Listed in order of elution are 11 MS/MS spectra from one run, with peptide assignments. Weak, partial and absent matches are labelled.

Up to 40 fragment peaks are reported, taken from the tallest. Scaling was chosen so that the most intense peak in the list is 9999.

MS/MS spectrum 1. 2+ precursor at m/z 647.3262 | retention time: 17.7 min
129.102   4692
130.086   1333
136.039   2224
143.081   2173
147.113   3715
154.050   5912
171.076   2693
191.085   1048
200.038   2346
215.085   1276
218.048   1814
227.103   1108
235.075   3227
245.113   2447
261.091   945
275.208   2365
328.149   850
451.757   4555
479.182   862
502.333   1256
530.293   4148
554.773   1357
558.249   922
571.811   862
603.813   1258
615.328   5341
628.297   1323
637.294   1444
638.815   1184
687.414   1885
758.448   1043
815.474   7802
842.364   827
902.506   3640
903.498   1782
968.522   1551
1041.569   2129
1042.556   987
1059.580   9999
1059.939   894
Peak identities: {"129.10": "y1-H2O", "130.09": "y1-NH3", "147.11": "y1", "171.08": "b2-CH4SO", "235.08": "b2", "275.21": "y2", "502.33": "y4", "687.41": "y6", "758.45": "y7", "815.47": "y8"}
Sequences that fit:
#1 SM[Oxidation]ENGANANLKK as its M+1 isotope - 80%
#2 SM[Oxidation]EN[Deamidated]GANANLKK - 5%
Either deamidation, or the instrument picked a heavier isotope.

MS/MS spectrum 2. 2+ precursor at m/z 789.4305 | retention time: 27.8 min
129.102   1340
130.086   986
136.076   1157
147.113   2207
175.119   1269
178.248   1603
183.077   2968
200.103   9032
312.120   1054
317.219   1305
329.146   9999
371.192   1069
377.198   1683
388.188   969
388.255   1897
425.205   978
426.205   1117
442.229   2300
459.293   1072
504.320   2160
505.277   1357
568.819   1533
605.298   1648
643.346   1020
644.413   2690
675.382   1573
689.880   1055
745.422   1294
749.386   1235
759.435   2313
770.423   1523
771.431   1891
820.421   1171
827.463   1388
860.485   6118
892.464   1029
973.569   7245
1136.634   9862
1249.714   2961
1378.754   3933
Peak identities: {"129.10": "y1-H2O", "130.09": "y1-NH3", "136.08": "immonium Y", "147.11": "y1", "183.08": "b2-NH3", "200.10": "b2", "312.12": "b3-NH3", "317.22": "y3", "329.15": "b3", "371.19": "QEL internal", "388.26": "y4", "425.21": "b4-NH3", "442.23": "b4", "459.29": "y5", "568.82": "y10^2+", "605.30": "b5", "644.41": "y6", "689.88": "y12^2+", "759.44": "y7", "860.49": "y8", "973.57": "y9", "1136.63": "y10", "1249.71": "y11", "1378.75": "y12"}
Sequences that fit:
#1 AQELYLTDK[Carbamidomethyl]AAAVK - 75%

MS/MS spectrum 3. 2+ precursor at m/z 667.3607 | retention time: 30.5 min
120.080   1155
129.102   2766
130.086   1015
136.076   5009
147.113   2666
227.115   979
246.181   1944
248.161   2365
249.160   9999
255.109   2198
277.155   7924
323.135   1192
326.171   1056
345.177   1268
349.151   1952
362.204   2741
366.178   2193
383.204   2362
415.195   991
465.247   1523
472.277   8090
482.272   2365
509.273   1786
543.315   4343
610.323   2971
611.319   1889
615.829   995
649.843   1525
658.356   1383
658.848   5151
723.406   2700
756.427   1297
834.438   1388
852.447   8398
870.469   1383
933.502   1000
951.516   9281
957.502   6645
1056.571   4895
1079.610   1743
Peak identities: {"120.08": "immonium F", "129.10": "y1-H2O", "130.09": "y1-NH3", "147.11": "y1", "227.12": "a2", "248.16": "y2", "255.11": "b2", "345.18": "y3-NH3", "362.20": "y3", "366.18": "b3-NH3", "383.20": "b3", "465.25": "b4-NH3", "482.27": "b4", "509.27": "y4", "610.32": "y5", "611.32": "b5", "658.36": "precursor-H2O^2+", "658.85": "precursor-NH3^2+", "723.41": "y6", "834.44": "y7-H2O", "852.45": "y7", "933.50": "y8-H2O", "951.52": "y8", "1079.61": "y9"}
Sequences that fit:
#1 [Delta:H(2)C(2)]-NNKVELTFNTK - 90%
Modifications: an acetaldehyde adduct on the N-terminus | Share of listed intensity explained: 52% | Backbone bonds with an ion: 9 of 10 | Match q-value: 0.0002

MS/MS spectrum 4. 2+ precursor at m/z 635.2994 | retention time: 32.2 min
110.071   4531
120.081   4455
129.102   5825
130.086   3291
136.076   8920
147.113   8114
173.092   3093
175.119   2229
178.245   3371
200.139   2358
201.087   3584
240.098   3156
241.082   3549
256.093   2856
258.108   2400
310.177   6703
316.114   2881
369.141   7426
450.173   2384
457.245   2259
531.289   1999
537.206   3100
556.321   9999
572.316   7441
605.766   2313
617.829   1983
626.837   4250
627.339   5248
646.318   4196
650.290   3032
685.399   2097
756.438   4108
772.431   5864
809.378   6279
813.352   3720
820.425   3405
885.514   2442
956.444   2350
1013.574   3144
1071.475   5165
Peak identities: {"110.07": "immonium H", "120.08": "immonium F", "129.10": "y1-H2O", "130.09": "y1-NH3", "136.08": "immonium Y", "147.11": "y1", "256.09": "b2", "310.18": "y2", "450.17": "b4", "457.25": "y3", "537.21": "b5", "650.29": "b6", "813.35": "b7", "820.43": "y6"}
Sequences that fit:
#1 [Delta:H(2)C(2)]-NDGHSLYFYK - 80%

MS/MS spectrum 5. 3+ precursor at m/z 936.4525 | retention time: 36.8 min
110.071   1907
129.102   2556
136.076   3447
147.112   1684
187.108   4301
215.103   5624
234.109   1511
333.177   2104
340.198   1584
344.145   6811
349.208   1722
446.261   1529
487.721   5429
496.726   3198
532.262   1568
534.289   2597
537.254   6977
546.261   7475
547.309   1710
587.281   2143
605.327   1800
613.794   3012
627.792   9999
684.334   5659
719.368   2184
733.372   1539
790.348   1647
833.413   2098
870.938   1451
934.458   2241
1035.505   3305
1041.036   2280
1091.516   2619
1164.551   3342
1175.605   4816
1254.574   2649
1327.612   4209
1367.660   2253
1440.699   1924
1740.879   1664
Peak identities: {"110.07": "immonium H", "129.10": "y1-H2O", "136.08": "immonium Y", "147.11": "y1", "349.21": "y3", "487.72": "b9-H2O^2+", "496.73": "b9^2+", "534.29": "y5", "537.25": "b10-H2O^2+", "546.26": "b10^2+", "605.33": "y6", "627.79": "b11^2+", "684.33": "b12^2+", "719.37": "y7", "790.35": "b7", "833.41": "y8", "934.46": "y9", "1035.51": "y10", "1091.52": "b10", "1164.55": "y11", "1254.57": "b11", "1327.61": "y12", "1367.66": "b12", "1440.70": "y13"}
Sequences that fit:
#1 TADHEVHTTVYLIYETTNNAGQTTK - 99%
Modifications: none | Elemental formula: C121H187N33O44 | Share of listed intensity explained: 66% | Backbone bonds with an ion: 15 of 24 | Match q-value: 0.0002

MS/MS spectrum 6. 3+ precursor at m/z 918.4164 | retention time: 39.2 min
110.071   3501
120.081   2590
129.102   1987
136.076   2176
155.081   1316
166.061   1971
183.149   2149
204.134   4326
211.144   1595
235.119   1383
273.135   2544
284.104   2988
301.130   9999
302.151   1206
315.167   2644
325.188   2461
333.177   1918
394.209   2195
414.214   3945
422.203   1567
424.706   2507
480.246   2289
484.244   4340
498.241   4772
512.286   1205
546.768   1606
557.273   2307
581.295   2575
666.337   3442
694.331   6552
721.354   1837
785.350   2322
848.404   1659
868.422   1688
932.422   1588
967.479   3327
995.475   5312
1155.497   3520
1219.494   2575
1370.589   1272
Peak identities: {"110.07": "immonium H", "120.08": "immonium F", "129.10": "y1-H2O", "136.08": "immonium Y", "155.08": "PG internal", "183.15": "PL-CO internal", "204.13": "y2", "211.14": "PL internal", "235.12": "HP internal", "273.14": "a2", "301.13": "b2", "302.15": "PGF internal", "315.17": "y3-H2O", "325.19": "PLN internal", "333.18": "y3", "394.21": "HLE[Methyl] internal", "414.21": "b3", "424.71": "b7^2+", "480.25": "y4", "498.24": "b8^2+", "512.29": "PGFPL internal", "546.77": "b9^2+", "557.27": "b4", "581.30": "y5", "666.34": "a5", "694.33": "b5", "721.35": "y7-CH4SO", "785.35": "y7", "848.40": "b7", "868.42": "y8-CH4SO", "932.42": "y8", "967.48": "a8", "995.48": "b8", "1155.50": "y11-CH4SO", "1219.49": "y11", "1370.59": "y13-CH4SO"}
Sequences that fit:
#1 YHLE[Methyl]HPGFPLNSQGDDFGM[Oxidation]TFEGK - 90%
Modifications: methylation on E4 and oxidation on M19 | Elemental formula: C124H173N31O39S | Share of listed intensity explained: 90% | Backbone bonds with an ion: 14 of 23 | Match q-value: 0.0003

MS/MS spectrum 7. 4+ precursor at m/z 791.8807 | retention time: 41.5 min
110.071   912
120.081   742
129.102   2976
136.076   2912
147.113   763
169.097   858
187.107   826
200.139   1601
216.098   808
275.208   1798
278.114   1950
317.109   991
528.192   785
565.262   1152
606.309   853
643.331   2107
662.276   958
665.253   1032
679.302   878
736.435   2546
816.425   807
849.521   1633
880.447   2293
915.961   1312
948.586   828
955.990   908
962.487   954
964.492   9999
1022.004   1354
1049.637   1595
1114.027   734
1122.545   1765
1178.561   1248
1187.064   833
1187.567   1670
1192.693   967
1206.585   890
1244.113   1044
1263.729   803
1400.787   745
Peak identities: {"110.07": "immonium H", "129.10": "y1-H2O", "136.08": "immonium Y", "147.11": "y1", "169.10": "b2-H2O", "187.11": "b2", "216.10": "TN internal", "275.21": "y2", "278.11": "NY internal", "317.11": "SND internal", "528.19": "PAEDD internal", "565.26": "b5", "643.33": "y17^3+", "662.28": "b6-NH3", "665.25": "PAEDDH internal", "679.30": "b6", "736.44": "y6", "849.52": "y7", "880.45": "y15^2+", "915.96": "y16^2+", "948.59": "y8", "964.49": "y17^2+", "1022.00": "y18^2+", "1049.64": "y9", "1114.03": "y20-NH3^2+", "1122.55": "y20^2+", "1178.56": "y21-NH3^2+", "1187.06": "y21^2+", "1187.57": "y21^2+ iso1", "1192.69": "y10", "1263.73": "y11", "1400.79": "y12"}
Sequences that fit:
#1 VSTNYNIESNDPAEDDHAE[Methyl]TVLYNALKK - 90%
Modifications: methylation on E19 | Elemental formula: C136H210N36O51 | Share of listed intensity explained: 87% | Backbone bonds with an ion: 18 of 27 | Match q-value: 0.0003

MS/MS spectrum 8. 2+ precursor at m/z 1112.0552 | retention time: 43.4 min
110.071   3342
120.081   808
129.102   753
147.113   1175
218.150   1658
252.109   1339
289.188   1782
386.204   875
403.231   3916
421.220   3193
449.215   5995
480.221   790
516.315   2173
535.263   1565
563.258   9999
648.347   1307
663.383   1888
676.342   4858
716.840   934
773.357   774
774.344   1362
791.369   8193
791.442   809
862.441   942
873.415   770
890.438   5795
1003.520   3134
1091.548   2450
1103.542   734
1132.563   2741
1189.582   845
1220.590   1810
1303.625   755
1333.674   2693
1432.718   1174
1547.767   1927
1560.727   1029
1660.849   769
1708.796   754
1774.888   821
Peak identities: {"120.08": "immonium F", "129.10": "y1-H2O", "147.11": "y1", "1132.56": "y10", "1189.58": "y11", "1303.63": "y12"}
Sequences that fit:
#1 VVKTFETDNGGGNTFYKAFK - 25%
#2 [Delta:H(2)C(2)]-M[Oxidation]EKGGITIESTNAAFNAKGNK - 10%
Another sequence also explains some of the peaks.

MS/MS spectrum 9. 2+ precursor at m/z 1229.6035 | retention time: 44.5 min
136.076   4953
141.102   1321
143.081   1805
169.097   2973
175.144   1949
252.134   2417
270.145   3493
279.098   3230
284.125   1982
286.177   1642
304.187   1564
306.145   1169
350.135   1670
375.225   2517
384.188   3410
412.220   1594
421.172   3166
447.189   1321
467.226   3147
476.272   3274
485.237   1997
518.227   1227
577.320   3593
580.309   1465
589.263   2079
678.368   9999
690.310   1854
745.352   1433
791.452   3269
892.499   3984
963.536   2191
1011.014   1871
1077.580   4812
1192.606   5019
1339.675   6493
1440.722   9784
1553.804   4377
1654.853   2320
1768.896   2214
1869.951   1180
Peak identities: nothing assigned
Sequences that fit: not identified

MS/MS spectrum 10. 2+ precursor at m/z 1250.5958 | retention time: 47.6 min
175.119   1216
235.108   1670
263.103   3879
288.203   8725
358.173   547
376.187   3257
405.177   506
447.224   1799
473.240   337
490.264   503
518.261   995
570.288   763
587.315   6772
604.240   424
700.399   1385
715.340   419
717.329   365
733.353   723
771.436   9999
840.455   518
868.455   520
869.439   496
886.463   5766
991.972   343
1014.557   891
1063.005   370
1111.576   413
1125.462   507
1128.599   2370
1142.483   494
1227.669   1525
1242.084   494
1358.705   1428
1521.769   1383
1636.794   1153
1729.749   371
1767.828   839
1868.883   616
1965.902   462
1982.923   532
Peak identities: {"175.12": "y1", "235.11": "a2", "263.10": "b2", "288.20": "y2", "358.17": "b3-H2O", "376.19": "b3", "447.22": "b4", "490.26": "a5", "518.26": "b5", "570.29": "y5-NH3", "587.32": "y5", "700.40": "y6", "715.34": "b7-H2O", "733.35": "b7", "771.44": "y7", "868.46": "y8-NH3", "991.97": "y17^2+", "1063.01": "y19^2+", "1111.58": "y10-NH3", "1125.46": "b10-NH3", "1128.60": "y10", "1142.48": "b10", "1227.67": "y11", "1242.08": "precursor-NH3^2+", "1358.71": "y12", "1521.77": "y13", "1636.79": "y14", "1729.75": "b15", "1767.83": "y15", "1868.88": "y16", "1965.90": "y17-NH3", "1982.92": "y17"}
Sequences that fit:
#1 DFIAANTMDYMVN[Deamidated]KNAIP[Oxidation]ADIR - 99%
Modifications: deamidation on N13 and oxidation on P18 | Elemental formula: C108H170N28O36S2 | Share of listed intensity explained: 86% | Backbone bonds with an ion: 16 of 21

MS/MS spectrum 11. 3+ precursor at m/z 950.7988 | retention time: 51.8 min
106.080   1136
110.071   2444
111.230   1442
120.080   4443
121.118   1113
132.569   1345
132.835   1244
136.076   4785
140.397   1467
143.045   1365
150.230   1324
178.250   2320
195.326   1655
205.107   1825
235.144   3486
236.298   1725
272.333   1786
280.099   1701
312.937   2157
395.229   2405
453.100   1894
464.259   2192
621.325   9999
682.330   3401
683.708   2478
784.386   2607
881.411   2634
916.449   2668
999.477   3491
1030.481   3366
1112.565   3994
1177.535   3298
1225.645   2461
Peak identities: {"110.07": "immonium H", "120.08": "immonium F", "136.08": "immonium Y", "395.23": "y3", "464.26": "b5", "621.33": "y5", "682.33": "b6", "784.39": "y6", "881.41": "y7-NH3", "999.48": "y8", "1030.48": "b10", "1112.57": "y9", "1177.54": "b11", "1225.65": "y10"}
Sequences that fit:
#1 IGVHGW[Dioxidation]SFGGFM[Oxidation]TISLLTNYPETFK - 40%

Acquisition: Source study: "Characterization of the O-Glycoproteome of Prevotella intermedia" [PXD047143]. Taxon: Prevotella intermedia ATCC 25611 = DSM 20706. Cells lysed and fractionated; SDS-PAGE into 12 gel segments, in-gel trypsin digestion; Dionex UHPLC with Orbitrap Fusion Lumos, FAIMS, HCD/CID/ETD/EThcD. Recorded for this sample: strain: ATCC 25611. The digesting enzyme was trypsin. Tandem mass spectra were obtained on Orbitrap Fusion Lumos.